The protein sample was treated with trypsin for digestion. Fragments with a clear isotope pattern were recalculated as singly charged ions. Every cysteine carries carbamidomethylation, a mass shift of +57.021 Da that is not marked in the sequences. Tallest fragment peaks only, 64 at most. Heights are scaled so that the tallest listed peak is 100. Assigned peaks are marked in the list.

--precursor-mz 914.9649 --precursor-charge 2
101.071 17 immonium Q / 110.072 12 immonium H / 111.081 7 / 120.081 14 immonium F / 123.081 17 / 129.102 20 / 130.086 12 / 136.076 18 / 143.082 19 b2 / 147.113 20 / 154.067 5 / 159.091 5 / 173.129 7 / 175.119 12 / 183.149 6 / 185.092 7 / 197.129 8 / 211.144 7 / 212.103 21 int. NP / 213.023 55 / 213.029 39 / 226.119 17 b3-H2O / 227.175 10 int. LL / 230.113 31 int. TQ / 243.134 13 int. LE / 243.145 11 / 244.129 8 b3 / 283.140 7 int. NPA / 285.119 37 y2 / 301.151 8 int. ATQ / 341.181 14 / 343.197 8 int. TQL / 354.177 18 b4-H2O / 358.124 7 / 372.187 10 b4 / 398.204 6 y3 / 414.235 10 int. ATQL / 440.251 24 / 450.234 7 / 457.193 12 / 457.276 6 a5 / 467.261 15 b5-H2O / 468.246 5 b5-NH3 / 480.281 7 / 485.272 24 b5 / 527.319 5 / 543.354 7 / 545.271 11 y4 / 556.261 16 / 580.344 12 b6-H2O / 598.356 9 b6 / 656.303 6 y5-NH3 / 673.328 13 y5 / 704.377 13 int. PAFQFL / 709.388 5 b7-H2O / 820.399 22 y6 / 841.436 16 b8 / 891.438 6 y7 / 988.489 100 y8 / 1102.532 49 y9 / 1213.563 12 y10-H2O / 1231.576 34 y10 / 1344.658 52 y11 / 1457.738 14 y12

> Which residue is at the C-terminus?
Glutamate, E.

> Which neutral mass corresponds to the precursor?
Mass (neutral) 1827.915 Da, computed as (m/z − 1.00728) × 2.

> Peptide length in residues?
Number of residues: 16.

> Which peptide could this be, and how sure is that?
  AATQLLENPAFQFLHE - 99%

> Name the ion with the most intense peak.
m/z 988.489 is labelled y8, which refers to the last 8 residues (PAFQFLHE), charge 1+.

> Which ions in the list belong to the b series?
b2, b3, b4, b5, b6 and b8.

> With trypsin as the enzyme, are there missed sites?
Missed cleavages: none.

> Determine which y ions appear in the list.
y2, y3, y4, y5, y6, y7, y8, y9, y10, y11 and y12.